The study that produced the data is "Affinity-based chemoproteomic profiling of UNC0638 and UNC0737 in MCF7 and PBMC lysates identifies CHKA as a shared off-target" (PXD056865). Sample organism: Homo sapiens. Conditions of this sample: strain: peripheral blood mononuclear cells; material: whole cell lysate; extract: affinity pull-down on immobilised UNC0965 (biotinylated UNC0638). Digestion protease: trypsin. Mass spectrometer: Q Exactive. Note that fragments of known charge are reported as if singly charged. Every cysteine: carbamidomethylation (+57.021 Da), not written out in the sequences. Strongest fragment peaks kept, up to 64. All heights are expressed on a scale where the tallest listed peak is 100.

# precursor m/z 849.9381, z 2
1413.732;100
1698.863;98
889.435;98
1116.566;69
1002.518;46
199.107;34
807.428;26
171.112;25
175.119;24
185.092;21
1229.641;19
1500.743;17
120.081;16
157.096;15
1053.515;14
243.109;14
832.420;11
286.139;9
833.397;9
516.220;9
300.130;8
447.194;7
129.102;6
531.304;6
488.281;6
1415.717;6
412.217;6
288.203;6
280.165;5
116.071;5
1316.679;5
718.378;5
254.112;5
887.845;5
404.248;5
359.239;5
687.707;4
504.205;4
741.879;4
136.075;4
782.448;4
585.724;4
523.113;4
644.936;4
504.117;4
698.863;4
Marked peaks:
- 157.10: int(PS-CO)
- 171.11: a(2)
- 175.12: y(1)
- 185.09: int(PS)
- 199.11: b(2)
- 286.14: b(3)
- 288.20: y(2)
- 359.24: y(3)
- 412.22: int(PSLN)
- 488.28: y(4)
- 698.86: y(13)-NH3^2
- 718.38: y(6)
- 741.88: y(14)-H2O^2
- 832.42: y(7)
- 889.44: y(8)
- 1002.52: y(9)
- 1116.57: y(10)
- 1229.64: y(11)
- 1316.68: y(12)
- 1413.73: y(13)
- 1698.86: prec
Candidates, best first:
  TPSPSLNLGNTEEAIR - 0.99
Modified residues: none
Matched intensity: 76%
Backbone bonds with an ion: 13 of 15
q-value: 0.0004
Protein's organism: Homo sapiens